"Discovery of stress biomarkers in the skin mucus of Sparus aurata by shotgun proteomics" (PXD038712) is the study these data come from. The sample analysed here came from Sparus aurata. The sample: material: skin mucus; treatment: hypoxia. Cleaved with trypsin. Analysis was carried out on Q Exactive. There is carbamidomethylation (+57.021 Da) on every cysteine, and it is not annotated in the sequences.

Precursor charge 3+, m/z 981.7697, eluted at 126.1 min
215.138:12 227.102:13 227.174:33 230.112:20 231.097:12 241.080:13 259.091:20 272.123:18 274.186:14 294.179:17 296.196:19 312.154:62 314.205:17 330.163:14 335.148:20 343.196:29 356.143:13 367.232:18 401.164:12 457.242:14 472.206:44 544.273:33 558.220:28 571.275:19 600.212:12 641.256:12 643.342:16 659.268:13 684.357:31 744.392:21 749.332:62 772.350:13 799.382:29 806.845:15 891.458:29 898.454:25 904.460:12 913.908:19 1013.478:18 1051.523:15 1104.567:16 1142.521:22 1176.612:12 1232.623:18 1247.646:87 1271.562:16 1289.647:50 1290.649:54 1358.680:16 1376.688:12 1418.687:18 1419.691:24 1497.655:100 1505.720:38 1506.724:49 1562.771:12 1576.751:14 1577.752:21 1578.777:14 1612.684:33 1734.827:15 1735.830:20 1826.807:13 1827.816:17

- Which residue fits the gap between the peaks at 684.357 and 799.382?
  Peak-to-peak difference 115.025; matches aspartate (D), residue mass 115.027.

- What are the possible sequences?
  EESPVDMDTITLDPEEEDVDLVHCR
Conf.: 99%
Alternative assignments: none

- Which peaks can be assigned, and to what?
  - 231.097: a2
- 241.080: b2-H2O
- 259.091: b2
- 312.154: PVD internal
- 330.163: DTI internal
- 335.148: y2
- 356.143: PEE internal
- 472.206: y3
- 558.220: PVDMD internal
- 571.275: y4
- 600.212: PEEED internal
- 659.268: PVDMDT internal
- 684.357: y5
- 749.332: y12++
- 799.382: y6
- 806.845: y13++
- 898.454: y7
- 913.908: y15++
- 1013.478: y8
- 1142.521: y9
- 1271.562: y10
- 1497.655: y12
- 1612.684: y13
- 1826.807: y15
- 1827.816: y15 isotope
Likely also present: IISAASEGGANVFTVSYFK/2 at m/z 981.01, with b2 227.174, y2 294.179, b3 314.205, y3 457.242, y4 544.273, y5 643.342, y6 744.392, y7 891.458, y9 1104.567, y11 1232.623, y12 1289.647, y13 1418.687, y14 1505.720, y15 1576.751, y17 1734.827